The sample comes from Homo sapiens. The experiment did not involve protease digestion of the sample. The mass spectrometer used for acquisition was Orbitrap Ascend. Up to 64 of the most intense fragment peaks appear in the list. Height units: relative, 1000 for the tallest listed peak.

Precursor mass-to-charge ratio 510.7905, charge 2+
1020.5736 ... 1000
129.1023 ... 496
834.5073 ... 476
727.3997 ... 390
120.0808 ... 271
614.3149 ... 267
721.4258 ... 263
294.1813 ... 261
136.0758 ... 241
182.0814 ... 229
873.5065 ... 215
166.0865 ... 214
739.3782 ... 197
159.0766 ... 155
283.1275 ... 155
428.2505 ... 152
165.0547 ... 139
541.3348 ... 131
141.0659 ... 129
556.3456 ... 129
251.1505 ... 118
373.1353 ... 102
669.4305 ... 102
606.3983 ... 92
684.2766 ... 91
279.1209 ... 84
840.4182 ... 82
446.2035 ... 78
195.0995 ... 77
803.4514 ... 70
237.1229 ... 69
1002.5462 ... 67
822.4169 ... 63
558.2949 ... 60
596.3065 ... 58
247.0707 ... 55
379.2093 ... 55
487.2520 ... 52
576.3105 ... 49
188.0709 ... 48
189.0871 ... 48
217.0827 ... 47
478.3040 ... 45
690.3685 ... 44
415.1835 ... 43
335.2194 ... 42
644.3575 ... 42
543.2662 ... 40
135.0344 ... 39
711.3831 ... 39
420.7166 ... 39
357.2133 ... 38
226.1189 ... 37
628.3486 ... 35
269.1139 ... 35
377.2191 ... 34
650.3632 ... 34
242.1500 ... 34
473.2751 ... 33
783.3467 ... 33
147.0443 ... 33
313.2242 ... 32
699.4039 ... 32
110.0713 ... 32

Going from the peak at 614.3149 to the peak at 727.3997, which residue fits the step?
The gap comes to 113.0848. The residue that fits is leucine or isoleucine (L/I), residue mass 113.0841.

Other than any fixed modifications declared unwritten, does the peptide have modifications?
Negative.

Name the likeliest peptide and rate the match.
GEIDKAIKF [confident, 99%]

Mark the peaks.
precursor = 1020.5736, y7 = 834.5073, b7 = 727.3997, immonium F = 120.0808, b6 = 614.3149, y6 = 721.4258, y2 = 294.1813, y1 = 166.0865, a2 = 159.0766, b8++ = 428.2505, y5 = 606.3983, b6-H2O = 596.3065, y4 = 478.3040, b4 = 415.1835, IDK internal = 357.2133, y8-H2O++ = 473.2751, KAI internal = 313.2242, a7 = 699.4039

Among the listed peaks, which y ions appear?
y1, y2, y4, y5, y6 and y7.